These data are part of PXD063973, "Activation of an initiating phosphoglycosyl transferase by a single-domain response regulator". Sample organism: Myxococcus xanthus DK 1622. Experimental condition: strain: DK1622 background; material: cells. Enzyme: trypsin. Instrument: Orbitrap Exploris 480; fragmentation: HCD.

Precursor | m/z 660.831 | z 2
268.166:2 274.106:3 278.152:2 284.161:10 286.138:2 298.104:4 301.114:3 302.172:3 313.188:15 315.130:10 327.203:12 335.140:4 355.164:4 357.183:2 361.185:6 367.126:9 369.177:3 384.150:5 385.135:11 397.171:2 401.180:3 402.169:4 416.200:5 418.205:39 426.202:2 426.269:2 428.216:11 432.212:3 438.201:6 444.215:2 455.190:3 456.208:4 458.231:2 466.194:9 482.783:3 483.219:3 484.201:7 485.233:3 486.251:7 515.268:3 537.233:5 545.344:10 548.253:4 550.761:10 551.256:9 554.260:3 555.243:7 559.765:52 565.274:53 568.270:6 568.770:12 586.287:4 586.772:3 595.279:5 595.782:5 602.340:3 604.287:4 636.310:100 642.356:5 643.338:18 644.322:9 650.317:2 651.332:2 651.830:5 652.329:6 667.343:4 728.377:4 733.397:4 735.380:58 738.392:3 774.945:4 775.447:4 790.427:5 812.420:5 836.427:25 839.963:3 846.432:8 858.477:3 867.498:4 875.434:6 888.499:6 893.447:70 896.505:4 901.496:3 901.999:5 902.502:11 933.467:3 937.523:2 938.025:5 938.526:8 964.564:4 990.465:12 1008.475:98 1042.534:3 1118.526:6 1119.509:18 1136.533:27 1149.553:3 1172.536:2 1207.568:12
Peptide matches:
1) LAQDGTVAFGGER (confidence 99%)
Modifications: none
Chemical formula: C56H89N17O20
Theoretical neutral mass: 1319.6470 Da
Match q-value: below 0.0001
Protein's organism: Myxococcus xanthus
Observed mass: 1319.647 Da
What each peak is: y6 at 636.310, y10 at 1008.475, y9 at 893.447, y7 at 735.380, y5 at 565.274, y11-H2O^2 at 559.765, y4 at 418.205, y11 at 1136.533, y8 at 836.427, y11-NH3 at 1119.509, b3 at 313.188, y11^2 at 568.770, y12 at 1207.568, y10-H2O at 990.465, b4 at 428.216, internal AQD at 315.130, p-H2O^2+i at 652.329, y9-H2O at 875.434, y3 at 361.185, y11-H2O at 1118.526, b6-H2O at 568.270, y12-NH3^2 at 595.782, p-H2O^2 at 651.830, y12-H2O^2 at 595.279, y12^2 at 604.287, b7-H2O at 667.343, b6 at 586.287, internal DGT at 274.106, y4-NH3 at 401.180, internal QDG at 301.114, b5 at 485.233